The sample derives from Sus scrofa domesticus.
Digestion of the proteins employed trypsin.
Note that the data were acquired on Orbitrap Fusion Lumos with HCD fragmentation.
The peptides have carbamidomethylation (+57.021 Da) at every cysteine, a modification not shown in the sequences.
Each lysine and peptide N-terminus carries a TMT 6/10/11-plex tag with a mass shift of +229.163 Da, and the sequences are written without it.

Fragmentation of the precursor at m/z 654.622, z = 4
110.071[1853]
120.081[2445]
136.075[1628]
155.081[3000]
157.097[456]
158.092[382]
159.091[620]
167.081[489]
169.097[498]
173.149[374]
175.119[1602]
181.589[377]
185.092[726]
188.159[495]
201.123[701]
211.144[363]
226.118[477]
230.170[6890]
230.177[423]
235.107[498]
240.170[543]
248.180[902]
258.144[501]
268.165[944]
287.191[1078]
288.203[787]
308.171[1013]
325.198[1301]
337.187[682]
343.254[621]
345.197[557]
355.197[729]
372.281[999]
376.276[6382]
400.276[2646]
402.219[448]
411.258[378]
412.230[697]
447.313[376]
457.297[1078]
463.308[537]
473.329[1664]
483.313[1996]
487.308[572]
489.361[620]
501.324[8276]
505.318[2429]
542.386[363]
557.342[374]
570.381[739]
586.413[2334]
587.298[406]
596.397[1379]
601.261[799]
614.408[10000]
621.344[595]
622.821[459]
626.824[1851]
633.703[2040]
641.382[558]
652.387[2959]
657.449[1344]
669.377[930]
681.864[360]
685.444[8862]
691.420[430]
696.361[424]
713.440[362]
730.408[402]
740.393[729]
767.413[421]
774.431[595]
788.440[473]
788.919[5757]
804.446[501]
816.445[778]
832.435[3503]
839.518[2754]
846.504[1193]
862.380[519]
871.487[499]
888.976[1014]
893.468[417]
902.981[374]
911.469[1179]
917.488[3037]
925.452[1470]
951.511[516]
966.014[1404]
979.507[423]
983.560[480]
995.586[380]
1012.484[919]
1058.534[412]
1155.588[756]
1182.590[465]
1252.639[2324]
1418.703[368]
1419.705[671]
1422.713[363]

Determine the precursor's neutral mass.
2614.459 Da = 4 × (m/z − 1.00728).

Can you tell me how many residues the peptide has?
21 residues in total.

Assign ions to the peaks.
y(1) at 376.276; y(2) at 505.318; y(3) at 652.387; y(4) at 767.413; y(6) at 911.469; y(7) at 1058.534; y(8) at 1155.588; y(9) at 1252.639; y(9)^2+ at 626.824; y(11)^2+ at 740.393; y(12)^2+ at 788.919; y(13)^2+ at 832.435; y(14)^2+ at 888.976; y(15)^2+ at 917.488; y(16)^2+ at 966.014; b(1) at 287.191; b(2) at 400.276; b(3) at 501.324; b(4) at 614.408; b(5) at 685.444; b(7) at 839.518; y(2)-H2O at 487.308; y(10)-NH3^2+ at 696.361; b(3)-H2O at 483.313; b(4)-H2O at 596.397; a(2) at 372.281; a(3) at 473.329; a(4) at 586.413; a(5) at 657.449; int. PG at 155.081; int. SP-CO at 157.097; int. SP-H2O at 167.081; int. AP at 169.097; int. SP at 185.092; int. LS at 201.123; int. APG at 226.118; int. GLS at 258.144; int. PGL at 268.165; int. PAR at 325.198; int. PGLS at 355.197; int. SPAR at 412.230; int. PPFGSD at 601.261; imm(F) at 120.081; whole tag at 230.170

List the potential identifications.
GLTLAPGLSPARPPFGSDFEK (prob. 0.99)

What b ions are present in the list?
b1, b2, b3, b4, b5 and b7.